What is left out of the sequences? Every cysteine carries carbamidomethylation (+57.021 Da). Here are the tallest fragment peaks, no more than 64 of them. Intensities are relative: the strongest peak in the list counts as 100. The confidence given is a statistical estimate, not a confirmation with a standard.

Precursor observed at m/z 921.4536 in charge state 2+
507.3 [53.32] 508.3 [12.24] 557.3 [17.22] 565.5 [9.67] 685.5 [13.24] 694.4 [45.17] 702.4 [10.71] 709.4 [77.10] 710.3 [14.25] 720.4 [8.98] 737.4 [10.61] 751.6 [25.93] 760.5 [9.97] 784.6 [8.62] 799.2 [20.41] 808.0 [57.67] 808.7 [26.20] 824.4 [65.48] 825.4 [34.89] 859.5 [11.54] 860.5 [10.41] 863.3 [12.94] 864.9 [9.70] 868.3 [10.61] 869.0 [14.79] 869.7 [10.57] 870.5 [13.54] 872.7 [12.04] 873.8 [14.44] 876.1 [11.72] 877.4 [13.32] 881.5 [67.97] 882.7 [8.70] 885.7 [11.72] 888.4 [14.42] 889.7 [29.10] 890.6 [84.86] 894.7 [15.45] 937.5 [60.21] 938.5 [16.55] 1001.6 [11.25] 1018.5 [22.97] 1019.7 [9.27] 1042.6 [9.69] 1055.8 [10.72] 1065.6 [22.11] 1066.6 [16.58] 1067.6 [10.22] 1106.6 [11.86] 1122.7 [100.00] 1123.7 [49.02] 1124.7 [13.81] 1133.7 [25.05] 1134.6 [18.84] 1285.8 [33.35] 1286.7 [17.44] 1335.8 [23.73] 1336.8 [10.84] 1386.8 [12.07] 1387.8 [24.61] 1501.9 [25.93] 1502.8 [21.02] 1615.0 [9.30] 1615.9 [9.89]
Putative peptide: NIIDTYGKIDSDFQGR (99%)
PTMs: none; Elemental formula: C80H124N22O28; Monoisotopic mass: 1840.8955 Da; Error: -1.6 ppm; Cleavages seen: 10 of 15; Protein match: Polymeric immunoglobulin receptor (PIGR, A0A8V1ACV0); Precursor neutral mass: 1840.893 Da
Fragment annotation: 507.3 y4 | 508.3 y4 13C | 557.3 b5 | 702.4 b6-H2O | 709.4 y6 | 710.3 y6 13C | 720.4 b6 | 751.6 y13²⁺ | 760.5 b7-NH3 | 808.0 y14²⁺ | 824.4 y7 | 825.4 y7 13C | 937.5 y8 | 938.5 y8 13C | 1001.6 b9-NH3 | 1065.6 y9 | 1066.6 y9 13C | 1122.7 y10 | 1123.7 y10 13C | 1133.7 b10 | 1134.6 b10 13C | 1285.8 y11 | 1286.7 y11 13C | 1335.8 b12 | 1336.8 b12 13C | 1386.8 y12 | 1501.9 y13 | 1502.8 y13 13C | 1615.0 y14 | 1615.9 y14 13C

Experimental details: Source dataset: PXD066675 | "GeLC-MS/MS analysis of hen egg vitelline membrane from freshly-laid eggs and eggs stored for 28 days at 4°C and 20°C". The biological material was derived from Gallus gallus. Experimental condition: strain: Lohmann Tradition laying hens; material: egg vitelline membrane; time: 28 days storage; treatment: storage at 4 °C. Proteolysis was carried out with trypsin. The experiment used LTQ Orbitrap Velos as its mass spectrometer. MS2 resolution: low (0.5 m/z tolerance).